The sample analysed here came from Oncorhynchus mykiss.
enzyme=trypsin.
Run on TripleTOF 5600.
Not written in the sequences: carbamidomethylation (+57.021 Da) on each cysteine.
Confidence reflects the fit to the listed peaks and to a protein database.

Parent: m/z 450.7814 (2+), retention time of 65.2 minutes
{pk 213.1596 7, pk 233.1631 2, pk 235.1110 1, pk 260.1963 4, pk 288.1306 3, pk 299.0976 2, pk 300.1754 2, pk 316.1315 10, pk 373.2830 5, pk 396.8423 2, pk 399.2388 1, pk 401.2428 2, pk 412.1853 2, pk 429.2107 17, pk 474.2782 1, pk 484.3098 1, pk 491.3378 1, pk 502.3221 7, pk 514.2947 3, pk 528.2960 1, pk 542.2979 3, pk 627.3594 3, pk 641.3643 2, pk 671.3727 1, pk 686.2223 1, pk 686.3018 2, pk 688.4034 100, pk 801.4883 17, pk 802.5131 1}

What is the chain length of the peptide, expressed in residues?
Residues: 7.

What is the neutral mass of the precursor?
A neutral mass of 899.548 Da follows from (m/z − 1.00728) × 2.

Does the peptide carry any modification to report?
Negative.

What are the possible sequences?
VIWELIK (confidence 99%)

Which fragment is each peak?
260.20 (y2), 373.28 (y3), 502.32 (y4), 688.40 (y5), 801.49 (y6), 401.24 (y6^2), 213.16 (b2), 399.24 (b3), 641.36 (b5), 484.31 (y4-18), 671.37 (y5-17), 316.13 (internal WE), 429.21 (internal IWE), 542.30 (internal IWEL)